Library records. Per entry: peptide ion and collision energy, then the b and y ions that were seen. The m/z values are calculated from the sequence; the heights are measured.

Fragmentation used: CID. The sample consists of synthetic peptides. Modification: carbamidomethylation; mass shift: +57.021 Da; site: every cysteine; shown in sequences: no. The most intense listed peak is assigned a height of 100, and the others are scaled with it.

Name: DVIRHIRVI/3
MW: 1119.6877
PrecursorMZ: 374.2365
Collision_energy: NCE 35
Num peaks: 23
132.1019 1 y1
194.1394 1 y3(2+)
215.1026 5 b2
231.1703 1 y2
242.6475 1 b4(2+)
250.6814 1 y4(2+)
311.1770 4 b5(2+)
319.2108 2 y5(2+)
328.1867 1 b3
367.7190 1 b6(2+)
387.2714 3 y3
397.2614 10 y6(2+)
445.7696 2 b7(2+)
453.8034 100 y7(2+)
484.2878 1 b4
495.3038 3 b8(2+)
500.3555 5 y4
503.3376 2 y8(2+)
621.3467 2 b5
637.4144 1 y5
734.4308 1 b6
793.5155 1 y6
890.5319 1 b7

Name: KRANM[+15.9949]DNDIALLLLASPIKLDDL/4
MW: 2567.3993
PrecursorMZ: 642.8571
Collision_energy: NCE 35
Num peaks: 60
247.1288 4 y2
285.2033 1 b2
302.1711 1 y5(2+)
309.1630 1 b5(2+)
321.1434 1 b8(3+)
356.2405 1 b3
362.1558 1 y3
366.6765 1 b6(2+)
382.5171 1 b10(3+)
407.2395 6 y7(2+)
420.2118 1 b11(3+)
450.7555 4 y8(2+)
470.2834 1 b4
475.2399 1 y4
481.2114 1 b8(2+)
486.2740 1 y9(2+)
495.6012 9 b13(3+)
533.2958 17 b14(3+)
542.8160 1 y10(2+)
556.9749 1 b15(3+)
573.2720 1 b10(2+)
585.9856 17 b16(3+)
599.3581 3 y11(2+)
603.3348 3 y5
617.3188 1 b5
618.3365 1 b17(3+)
629.8141 3 b11(2+)
686.3561 11 b12(2+)
698.7295 9 b19(3+)
712.4421 1 y13(2+)
716.4189 1 y6
736.4242 5 b20(3+)
742.8981 26 b13(2+)
774.7665 48 b21(3+)
799.4402 18 b14(2+)
804.5027 1 y15(2+)
813.1088 100 b22(3+)
813.4716 100 y7
814.1087 28 y22(3+)
834.9587 17 b15(2+)
846.3887 1 b7
862.0162 1 y16(2+)
878.4747 10 b16(2+)
900.5037 8 y8
961.4156 1 b8
971.5408 2 y9
976.5511 1 y18(2+)
983.5432 7 b18(2+)
1047.5906 3 b19(2+)
1050.0688 1 y19(2+)
1074.4996 1 b9
1084.6249 1 y10
1104.1327 1 b20(2+)
1107.0903 1 y20(2+)
1142.6089 1 y21(2+)
1145.5367 1 b10
1161.6461 1 b21(2+)
1197.7089 1 y11
1258.6208 1 b11
1494.9142 1 y14

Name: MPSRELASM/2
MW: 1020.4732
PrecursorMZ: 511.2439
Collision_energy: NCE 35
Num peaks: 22
150.0583 11 y1
229.1005 8 b2
236.6205 1 b4(2+)
237.0903 53 y2
301.1418 1 b5(2+)
308.1275 9 y3
316.1326 1 b3
353.6812 1 y6(2+)
357.6838 3 b6(2+)
393.2024 14 b7(2+)
421.2115 3 y4
436.7184 46 b8(2+)
445.7237 85 y8(2+)
472.2337 3 b4
550.2542 1 y5
601.2762 7 b5
706.3552 4 y6
714.3604 43 b6
785.3975 100 b7
793.3873 21 y7
872.4294 40 b8
890.4400 52 y8

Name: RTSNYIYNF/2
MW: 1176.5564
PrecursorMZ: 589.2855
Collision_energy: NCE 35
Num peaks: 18
166.0863 1 y1
258.1561 1 b2
280.1292 31 y2
345.1881 2 b3
368.1928 2 b6(2+)
443.1925 51 y3
449.7245 17 b7(2+)
459.2310 5 b4
506.7460 34 b8(2+)
556.2766 13 y4
622.2944 18 b5
719.3399 3 y5
735.3784 100 b6
833.3828 2 y6
898.4418 67 b7
920.4149 1 y7
1012.4847 30 b8
1021.4625 1 y8

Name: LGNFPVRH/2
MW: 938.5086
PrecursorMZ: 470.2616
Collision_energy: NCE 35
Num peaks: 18
156.0768 8 y1
171.1128 2 b2
254.6532 2 y4(2+)
285.1557 18 b3
312.1779 7 y2
328.1874 2 y5(2+)
385.2088 13 y6(2+)
392.7269 1 b7(2+)
411.2463 4 y3
413.7196 26 y7(2+)
432.2242 16 b4
508.2990 100 y4
529.2769 1 b5
628.3453 2 b6
655.3674 18 y5
769.4104 4 y6
784.4464 21 b7
826.4318 3 y7

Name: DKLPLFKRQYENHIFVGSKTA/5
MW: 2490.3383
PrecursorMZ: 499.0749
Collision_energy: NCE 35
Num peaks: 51
179.1103 1 b3(2+)
191.1026 3 y2
244.1292 5 b2
281.6634 4 y6(2+)
284.1787 1 b5(2+)
319.1976 2 y3
320.5151 1 y9(3+)
355.1976 10 y7(2+)
357.2133 7 b3
358.5294 2 y10(3+)
376.2292 1 b9(3+)
401.5436 1 y11(3+)
406.2296 4 y4
411.7396 19 y8(2+)
421.7604 1 b7(2+)
430.5837 1 b10(3+)
454.2660 6 b4
463.2511 56 y5
480.2691 4 y9(2+)
537.2905 4 y10(2+)
550.6180 1 y14(3+)
557.2985 100 b13(3+)
562.3195 58 y6
567.3501 6 b5
593.3163 3 y15(3+)
601.8118 4 y11(2+)
642.3391 11 y16(3+)
644.0160 44 b15(3+)
677.0388 5 b16(3+)
683.3435 1 y12(2+)
696.0460 4 b17(3+)
709.3879 61 y7
712.3847 4 y18(3+)
714.4185 21 b6
747.3728 1 y13(2+)
750.0794 1 y19(3+)
766.9146 7 b12(2+)
767.7549 2 b19(3+)
801.4375 1 b20(3+)
822.4720 1 y8
825.4233 1 y14(2+)
835.4441 33 b13(2+)
842.5134 1 b7
889.4708 1 y15(2+)
891.9861 2 b14(2+)
959.5309 1 y9
963.0051 1 y16(2+)
965.5203 2 b15(2+)
1043.5653 1 b17(2+)
1087.0813 1 b18(2+)
1532.8220 1 b12